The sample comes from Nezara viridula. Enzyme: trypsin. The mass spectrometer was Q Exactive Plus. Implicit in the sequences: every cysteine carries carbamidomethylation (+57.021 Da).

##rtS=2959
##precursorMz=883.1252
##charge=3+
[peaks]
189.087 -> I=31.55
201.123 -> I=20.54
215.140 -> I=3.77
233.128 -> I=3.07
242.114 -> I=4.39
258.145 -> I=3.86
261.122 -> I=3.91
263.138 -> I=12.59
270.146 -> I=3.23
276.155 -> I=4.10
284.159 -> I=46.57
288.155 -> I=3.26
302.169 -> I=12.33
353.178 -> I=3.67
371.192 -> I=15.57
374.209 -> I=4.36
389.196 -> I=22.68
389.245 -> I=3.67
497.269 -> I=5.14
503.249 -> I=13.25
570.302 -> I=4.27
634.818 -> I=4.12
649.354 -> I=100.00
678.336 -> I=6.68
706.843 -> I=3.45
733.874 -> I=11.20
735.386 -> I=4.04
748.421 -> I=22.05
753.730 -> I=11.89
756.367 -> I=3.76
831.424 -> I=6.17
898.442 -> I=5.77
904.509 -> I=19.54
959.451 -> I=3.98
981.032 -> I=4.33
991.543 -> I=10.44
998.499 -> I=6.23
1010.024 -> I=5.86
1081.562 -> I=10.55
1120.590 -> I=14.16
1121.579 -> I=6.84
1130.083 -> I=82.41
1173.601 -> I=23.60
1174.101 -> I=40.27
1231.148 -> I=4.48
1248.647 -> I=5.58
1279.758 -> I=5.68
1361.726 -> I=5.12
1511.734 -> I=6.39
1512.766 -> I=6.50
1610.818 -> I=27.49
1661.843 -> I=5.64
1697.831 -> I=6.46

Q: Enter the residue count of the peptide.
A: Peptide length = 25 residues.

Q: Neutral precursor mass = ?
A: That works out to 2646.354 Da: (m/z − 1.00728) × 3.

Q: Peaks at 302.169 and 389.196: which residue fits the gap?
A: Peak-to-peak difference 87.027; matches serine (S), residue mass 87.032.

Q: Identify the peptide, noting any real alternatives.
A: TSLSPGSGVVTHYLQESGVVPYLEK
Posterior probability: 99%
Could also be: n/a

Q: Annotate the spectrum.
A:
  189.09 b2
  201.12 SL internal
  233.13 PY-CO internal
  242.11 SPG internal
  258.15 y2-H2O
  261.12 PY internal
  270.15 SLS-H2O internal
  276.16 y2
  284.16 b3-H2O
  288.16 SLS internal
  302.17 b3
  371.19 b4-H2O
  374.21 PYL internal
  389.20 b4
  389.25 y3
  497.27 PGSGVV internal
  503.25 PYLE internal
  634.82 b13-H2O 2+
  649.35 y5
  748.42 y6
  831.42 y14 2+
  904.51 y8
  981.03 y17 2+
  991.54 y9
  1081.56 y20 2+
  1120.59 y10
  1121.58 y21-NH3 2+
  1130.08 b22 2+
  1173.60 y22 2+
  1174.10 y22 2+ isotope
  1248.65 y11
  1361.73 y12
  1661.84 y14